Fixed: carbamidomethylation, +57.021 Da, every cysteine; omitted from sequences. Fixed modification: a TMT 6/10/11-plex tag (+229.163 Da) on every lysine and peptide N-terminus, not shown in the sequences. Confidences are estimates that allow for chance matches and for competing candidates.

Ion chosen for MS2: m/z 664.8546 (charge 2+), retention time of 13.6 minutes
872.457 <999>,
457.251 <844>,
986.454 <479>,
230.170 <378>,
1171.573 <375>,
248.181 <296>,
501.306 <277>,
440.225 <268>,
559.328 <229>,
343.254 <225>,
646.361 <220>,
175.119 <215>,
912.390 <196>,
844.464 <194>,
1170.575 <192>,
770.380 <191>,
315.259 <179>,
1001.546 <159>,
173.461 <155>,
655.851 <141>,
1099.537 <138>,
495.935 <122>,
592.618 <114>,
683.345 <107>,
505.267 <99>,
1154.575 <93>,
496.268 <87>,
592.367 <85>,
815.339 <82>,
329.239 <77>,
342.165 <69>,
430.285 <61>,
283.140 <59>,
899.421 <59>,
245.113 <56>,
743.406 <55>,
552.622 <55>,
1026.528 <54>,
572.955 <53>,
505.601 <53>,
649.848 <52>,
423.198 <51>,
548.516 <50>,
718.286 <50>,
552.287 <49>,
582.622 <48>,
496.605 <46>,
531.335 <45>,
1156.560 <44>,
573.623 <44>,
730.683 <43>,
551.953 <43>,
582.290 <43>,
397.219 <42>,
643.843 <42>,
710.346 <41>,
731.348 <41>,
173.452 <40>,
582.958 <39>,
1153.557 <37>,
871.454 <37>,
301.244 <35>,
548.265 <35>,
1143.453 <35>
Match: ISESPEPGQR
Confidence: 99%
Calculated monoisotopic mass: 1327.6935 Da | Bonds covered: 8 of 9 | From protein: Transcription regulator protein BACH1 (BACH1, O14867) | Position in protein: 442-451 | Species: Homo sapiens | Order taken from the database: P7-G8
Identified fragments:
m/z 175.12: y1+
m/z 230.17: whole tag
m/z 283.14: internal-PGQ
m/z 315.26: a1+
m/z 343.25: b1+
m/z 430.29: b2+
m/z 440.23: y4-NH3+
m/z 457.25: y4+
m/z 531.34: a3+
m/z 559.33: b3+
m/z 646.36: b4+
m/z 655.85: prec-H2O++
m/z 683.35: y6+
m/z 743.41: b5+
m/z 770.38: y7+
m/z 844.46: a6+
m/z 872.46: b6+
m/z 899.42: y8+
m/z 986.45: y9+
m/z 1026.53: b8+

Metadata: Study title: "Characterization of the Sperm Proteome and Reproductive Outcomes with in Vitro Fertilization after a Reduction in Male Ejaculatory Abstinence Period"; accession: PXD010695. organism=Homo sapiens. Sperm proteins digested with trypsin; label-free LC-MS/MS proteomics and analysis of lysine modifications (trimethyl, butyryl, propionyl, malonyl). Sample details: material: sperm from semen; clinical group: normal. The digesting enzyme was trypsin. Fragmentation: HCD; instrument: Orbitrap Fusion.